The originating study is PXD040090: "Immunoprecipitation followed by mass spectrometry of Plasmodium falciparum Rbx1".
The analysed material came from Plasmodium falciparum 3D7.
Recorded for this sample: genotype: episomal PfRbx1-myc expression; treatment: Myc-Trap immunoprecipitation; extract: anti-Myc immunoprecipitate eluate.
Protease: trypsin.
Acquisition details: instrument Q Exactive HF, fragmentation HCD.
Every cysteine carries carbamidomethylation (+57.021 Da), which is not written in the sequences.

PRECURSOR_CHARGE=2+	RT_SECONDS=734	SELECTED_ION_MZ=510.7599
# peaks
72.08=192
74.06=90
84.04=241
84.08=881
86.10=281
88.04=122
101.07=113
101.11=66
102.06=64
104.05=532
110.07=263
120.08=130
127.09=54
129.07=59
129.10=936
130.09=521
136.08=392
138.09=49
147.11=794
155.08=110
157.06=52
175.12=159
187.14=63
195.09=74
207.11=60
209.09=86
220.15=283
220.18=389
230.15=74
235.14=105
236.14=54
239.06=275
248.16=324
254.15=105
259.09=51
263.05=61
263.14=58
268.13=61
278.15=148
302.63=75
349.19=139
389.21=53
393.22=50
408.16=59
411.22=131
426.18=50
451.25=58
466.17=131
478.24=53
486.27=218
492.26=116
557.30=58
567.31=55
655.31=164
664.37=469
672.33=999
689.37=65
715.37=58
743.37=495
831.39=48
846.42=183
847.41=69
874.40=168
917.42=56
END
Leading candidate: RLTDADAMK
How sure: 80%
Interpreted peaks: b6 672.33 | y1-H2O 129.10 | imm. K-NH3 84.08 | y1 147.11 | imm. M 104.05 | y1-NH3 130.09 | b7 743.37 | imm. L/I 86.10 | b4 486.27 | a8 846.42 | b8 874.40 | b6-NH3 655.31 | y2 278.15 | y3 349.19 | imm. D 88.04 | imm. T 74.06 | imm. K 101.11 | y5²⁺ 268.13 | b5 557.30 | a7 715.37